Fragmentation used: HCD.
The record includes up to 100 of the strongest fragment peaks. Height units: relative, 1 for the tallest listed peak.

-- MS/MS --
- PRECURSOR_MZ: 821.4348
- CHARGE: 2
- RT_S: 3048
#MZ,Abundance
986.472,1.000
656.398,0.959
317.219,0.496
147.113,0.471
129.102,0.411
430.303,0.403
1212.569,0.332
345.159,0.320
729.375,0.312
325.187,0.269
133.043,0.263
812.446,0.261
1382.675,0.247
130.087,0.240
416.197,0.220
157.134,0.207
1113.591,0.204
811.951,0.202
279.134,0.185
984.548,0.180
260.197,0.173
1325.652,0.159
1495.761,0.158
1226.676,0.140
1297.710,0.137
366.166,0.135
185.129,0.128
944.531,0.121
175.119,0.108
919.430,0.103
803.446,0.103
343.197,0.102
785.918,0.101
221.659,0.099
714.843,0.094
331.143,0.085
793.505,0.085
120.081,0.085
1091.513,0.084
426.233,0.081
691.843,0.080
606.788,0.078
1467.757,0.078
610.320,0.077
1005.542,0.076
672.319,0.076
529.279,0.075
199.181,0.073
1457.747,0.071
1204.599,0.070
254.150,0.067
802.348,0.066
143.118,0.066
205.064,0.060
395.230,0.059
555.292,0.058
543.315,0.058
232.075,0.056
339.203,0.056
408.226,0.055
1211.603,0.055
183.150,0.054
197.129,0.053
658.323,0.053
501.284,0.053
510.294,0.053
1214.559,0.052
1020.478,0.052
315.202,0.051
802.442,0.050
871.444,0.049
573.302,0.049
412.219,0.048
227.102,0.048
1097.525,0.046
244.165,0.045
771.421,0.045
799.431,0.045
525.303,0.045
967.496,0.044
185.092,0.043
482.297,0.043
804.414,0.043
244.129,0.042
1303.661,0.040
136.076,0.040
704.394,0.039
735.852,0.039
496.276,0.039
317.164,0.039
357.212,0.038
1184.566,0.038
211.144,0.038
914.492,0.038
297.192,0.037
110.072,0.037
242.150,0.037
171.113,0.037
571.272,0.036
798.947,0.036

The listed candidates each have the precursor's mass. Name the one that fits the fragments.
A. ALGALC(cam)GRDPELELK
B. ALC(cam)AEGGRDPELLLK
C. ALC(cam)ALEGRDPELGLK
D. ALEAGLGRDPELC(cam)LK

It's C: ALC(cam)ALEGRDPELGLK.

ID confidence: 99%
Matched peaks:
y1-H2O	129.102
y1-NH3	130.087
immonium C(cam)	133.043
int. LG-CO	143.118
y1	147.113
a2	157.134
int. LG	171.113
b2	185.129
int. PE	227.102
int. C(cam)A	232.075
y2	260.197
a3	317.164
y3	317.219
b3	345.159
b4	416.197
y4	430.303
a5	501.284
int. PELGL	510.294
b5	529.279
b11++	606.788
y6	656.398
b6	658.323
b13++	691.843
y13++	729.375
y7	771.421
y14++	785.918
b8	871.444
y9	984.548
b9	986.472
y10	1113.591
a11	1184.566
b11	1212.569
y11	1226.676
y12	1297.710
b12	1325.652
b13	1382.675
y13	1457.747
a14	1467.757
b14	1495.761